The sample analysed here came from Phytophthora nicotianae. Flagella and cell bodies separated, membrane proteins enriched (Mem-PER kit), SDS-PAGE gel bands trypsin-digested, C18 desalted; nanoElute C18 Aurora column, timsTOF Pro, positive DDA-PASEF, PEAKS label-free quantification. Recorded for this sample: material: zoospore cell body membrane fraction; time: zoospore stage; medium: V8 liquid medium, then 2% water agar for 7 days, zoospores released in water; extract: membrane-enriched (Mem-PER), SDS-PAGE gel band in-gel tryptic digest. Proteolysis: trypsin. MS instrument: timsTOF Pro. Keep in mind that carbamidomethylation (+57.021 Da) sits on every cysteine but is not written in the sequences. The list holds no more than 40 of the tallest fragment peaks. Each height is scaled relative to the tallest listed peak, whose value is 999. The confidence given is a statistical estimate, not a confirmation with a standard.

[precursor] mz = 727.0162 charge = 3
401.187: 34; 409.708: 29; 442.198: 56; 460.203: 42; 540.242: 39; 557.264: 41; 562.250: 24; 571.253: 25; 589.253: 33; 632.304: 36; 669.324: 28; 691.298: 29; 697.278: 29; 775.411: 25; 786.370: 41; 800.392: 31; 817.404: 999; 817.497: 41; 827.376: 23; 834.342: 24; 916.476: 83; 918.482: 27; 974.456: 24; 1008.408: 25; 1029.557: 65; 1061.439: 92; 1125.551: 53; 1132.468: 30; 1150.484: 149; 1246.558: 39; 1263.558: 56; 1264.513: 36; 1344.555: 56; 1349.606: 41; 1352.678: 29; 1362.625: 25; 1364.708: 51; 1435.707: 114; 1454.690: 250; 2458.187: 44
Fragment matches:
mz,ion
817.404,y7
916.476,y8 +V
1029.557,y9 +L
460.203,b5
589.253,b6 +E
834.342,b9 +GST
1008.408,b11 +SS
1150.484,b13 +AA
1263.558,b14 +L
1362.625,b15 +V
800.392,y7-NH3
442.198,b5-H2O
1061.439,b12-H2O
1132.468,b13-H2O
Best candidate: ESTAAEGSTSSAALVPQTTENK
Assignment confidence: probable
Molecular formula: C88H147N25O39; Calculated mass: 2178.0288 Da; Cleavages seen: 7 of 21; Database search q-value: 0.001; Measured neutral mass: 2178.027 Da; Order not shown by the fragments: E1-A5, G7-T9, P16-K22